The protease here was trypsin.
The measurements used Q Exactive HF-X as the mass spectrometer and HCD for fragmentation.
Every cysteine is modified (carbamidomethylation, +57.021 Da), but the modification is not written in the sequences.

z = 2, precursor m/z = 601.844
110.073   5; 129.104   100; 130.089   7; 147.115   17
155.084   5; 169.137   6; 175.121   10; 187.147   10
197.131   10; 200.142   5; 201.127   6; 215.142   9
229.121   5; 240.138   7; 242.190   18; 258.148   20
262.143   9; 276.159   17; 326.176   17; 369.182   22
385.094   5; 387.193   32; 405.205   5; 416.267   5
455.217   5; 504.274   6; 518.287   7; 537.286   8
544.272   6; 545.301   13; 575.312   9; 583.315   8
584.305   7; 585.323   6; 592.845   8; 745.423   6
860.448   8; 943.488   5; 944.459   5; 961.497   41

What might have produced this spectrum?
LKTDAVALEDK
Estimated confidence: 99%

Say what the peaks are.
y1+: 147.115
y2+: 262.143
y4+: 504.274
y5+: 575.312
y7+: 745.423
y8+: 860.448
y9+: 961.497
y10++: 545.301
b2+: 242.190
y1-H2O+: 129.104
y1-NH3+: 130.089
y9-H2O+: 943.488
internal TDAV: 387.193

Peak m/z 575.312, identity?
m/z 575.312 is labelled y5+, which refers to the last 5 residues (ALEDK), charge 1+.

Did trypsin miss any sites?
1; cleavage was missed after K2.

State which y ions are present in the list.
y1, y2, y4, y5, y7, y8, y9 and y10.

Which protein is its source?
Murein transglycosylase (CKN69_07065, A0A7Z8CYL9, Carnobacterium divergens), residues 154 to 164.